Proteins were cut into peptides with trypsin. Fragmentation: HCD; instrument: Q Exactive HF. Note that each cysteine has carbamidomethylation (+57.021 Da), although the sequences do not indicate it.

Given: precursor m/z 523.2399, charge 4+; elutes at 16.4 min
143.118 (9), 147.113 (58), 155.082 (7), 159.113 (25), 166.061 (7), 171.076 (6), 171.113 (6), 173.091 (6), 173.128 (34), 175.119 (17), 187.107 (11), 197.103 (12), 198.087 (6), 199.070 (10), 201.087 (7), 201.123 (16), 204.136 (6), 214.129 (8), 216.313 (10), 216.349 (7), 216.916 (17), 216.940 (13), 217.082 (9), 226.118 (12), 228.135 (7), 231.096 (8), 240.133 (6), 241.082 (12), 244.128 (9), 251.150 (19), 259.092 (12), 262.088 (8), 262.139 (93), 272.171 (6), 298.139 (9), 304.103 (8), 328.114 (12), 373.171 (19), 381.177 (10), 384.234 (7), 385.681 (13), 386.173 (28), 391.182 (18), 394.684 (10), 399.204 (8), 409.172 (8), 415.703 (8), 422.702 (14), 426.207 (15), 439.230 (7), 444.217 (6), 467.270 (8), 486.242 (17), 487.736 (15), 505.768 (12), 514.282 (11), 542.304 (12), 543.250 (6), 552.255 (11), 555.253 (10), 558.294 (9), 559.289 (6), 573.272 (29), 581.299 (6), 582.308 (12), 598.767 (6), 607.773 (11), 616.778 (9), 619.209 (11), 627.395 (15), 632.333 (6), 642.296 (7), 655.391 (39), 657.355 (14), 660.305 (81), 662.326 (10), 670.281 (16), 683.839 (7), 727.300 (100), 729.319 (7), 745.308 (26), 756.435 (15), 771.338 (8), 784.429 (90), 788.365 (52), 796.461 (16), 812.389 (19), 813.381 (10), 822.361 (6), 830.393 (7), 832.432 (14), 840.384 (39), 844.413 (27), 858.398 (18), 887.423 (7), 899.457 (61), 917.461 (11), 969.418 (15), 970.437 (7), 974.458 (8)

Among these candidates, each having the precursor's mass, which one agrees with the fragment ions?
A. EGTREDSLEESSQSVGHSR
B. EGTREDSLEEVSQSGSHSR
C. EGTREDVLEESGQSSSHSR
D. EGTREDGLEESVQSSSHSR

D. Counting the matched b and y ions gives 4 for A, 5 for B, 8 for C and 15 for D.

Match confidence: confident
Fragment ions:
- 175.119: y1
- 385.681: y7-H2O^2
- 386.173: y7-NH3^2
- 394.684: y7^2
- 399.204: y3
- 426.207: b4-H2O
- 444.217: b4
- 486.242: y4
- 487.736: y9^2
- 543.250: y10-H2O^2
- 552.255: y10^2
- 555.253: b5-H2O
- 573.272: b5
- 607.773: y11-H2O^2
- 616.778: y11^2
- 642.296: y6-H2O
- 660.305: y6
- 670.281: b6-H2O
- 727.300: b7-H2O
- 745.308: b7
- 771.338: y7-NH3
- 788.365: y7
- 830.393: a8
- 840.384: b8-H2O
- 858.398: b8
- 887.423: y8
- 969.418: b9-H2O
- 974.458: y9
Further peaks fit a co-eluting peptide: GRGITGIEDK, charge 2, m/z 523.29; its peaks: y1 147.113, b2 214.129, y2 262.139, b4 384.234, y3 391.182, b6 542.304, b7 655.391, b8 784.429, b9 899.457